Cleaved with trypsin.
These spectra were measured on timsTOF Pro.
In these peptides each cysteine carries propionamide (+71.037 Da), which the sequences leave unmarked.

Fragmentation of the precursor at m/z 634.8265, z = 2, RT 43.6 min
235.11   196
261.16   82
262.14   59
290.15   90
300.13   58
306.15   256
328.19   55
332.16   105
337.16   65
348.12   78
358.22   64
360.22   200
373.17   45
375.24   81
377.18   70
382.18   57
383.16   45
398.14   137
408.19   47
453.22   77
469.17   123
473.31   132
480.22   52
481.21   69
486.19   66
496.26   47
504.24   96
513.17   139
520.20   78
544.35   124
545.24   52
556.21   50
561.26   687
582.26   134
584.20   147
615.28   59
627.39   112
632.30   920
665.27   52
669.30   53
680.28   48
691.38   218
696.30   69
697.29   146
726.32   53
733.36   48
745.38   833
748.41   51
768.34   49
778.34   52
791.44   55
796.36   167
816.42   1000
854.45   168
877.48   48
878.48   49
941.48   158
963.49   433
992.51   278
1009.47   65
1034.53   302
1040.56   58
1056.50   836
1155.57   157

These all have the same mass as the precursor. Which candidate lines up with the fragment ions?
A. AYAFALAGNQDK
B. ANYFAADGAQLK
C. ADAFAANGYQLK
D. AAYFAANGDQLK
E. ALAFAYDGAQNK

Best fit: A
The counts of b and y ions that match are 11 for A, 0 for B, 0 for C, 5 for D and 2 for E.

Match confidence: 0.99
Ion assignments: y2+ at 262.14 | y4+ at 504.24 | y5+ at 561.26 | y6+ at 632.30 | y7+ at 745.38 | y8+ at 816.42 | y9+ at 963.49 | y10+ at 1034.53 | b2+ at 235.11 | b3+ at 306.15 | b4+ at 453.22 | y3-NH3+ at 373.17 | y6-NH3+ at 615.28 | int(AFA) at 290.15